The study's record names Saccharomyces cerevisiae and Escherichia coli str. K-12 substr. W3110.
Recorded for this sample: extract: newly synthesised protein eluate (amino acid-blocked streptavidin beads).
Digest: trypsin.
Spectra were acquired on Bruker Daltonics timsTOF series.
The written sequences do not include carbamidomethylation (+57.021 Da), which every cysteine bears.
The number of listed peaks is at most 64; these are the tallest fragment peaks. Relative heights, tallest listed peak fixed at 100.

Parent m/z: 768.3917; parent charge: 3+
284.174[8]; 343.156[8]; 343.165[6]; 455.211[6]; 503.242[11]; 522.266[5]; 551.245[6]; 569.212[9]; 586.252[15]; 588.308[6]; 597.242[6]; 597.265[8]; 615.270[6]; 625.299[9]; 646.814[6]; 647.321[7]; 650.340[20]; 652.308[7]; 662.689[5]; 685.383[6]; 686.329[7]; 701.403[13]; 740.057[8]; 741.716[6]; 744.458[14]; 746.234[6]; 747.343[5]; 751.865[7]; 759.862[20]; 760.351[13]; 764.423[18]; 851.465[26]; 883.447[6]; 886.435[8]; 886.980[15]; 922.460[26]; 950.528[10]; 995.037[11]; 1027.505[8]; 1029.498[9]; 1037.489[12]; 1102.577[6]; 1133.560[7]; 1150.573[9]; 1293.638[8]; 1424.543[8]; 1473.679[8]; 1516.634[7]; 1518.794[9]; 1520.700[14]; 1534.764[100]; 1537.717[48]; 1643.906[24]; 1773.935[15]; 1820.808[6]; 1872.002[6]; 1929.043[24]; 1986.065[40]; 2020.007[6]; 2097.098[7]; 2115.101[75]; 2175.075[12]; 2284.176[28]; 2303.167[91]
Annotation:
284.174  y2
744.458  y6
701.403  y12++
1643.906  y14
886.980  y15++
1872.002  y16
1929.043  y17
1986.065  y18
662.689  y18+++
2115.101  y19
2020.007  b19
2097.098  y19-H2O
Likeliest peptide: STEGGVEIEKVAEETPHLIHK
Estimated confidence: 50%
Next best: another sequence or form (50%)
Measured neutral mass: 2302.153 Da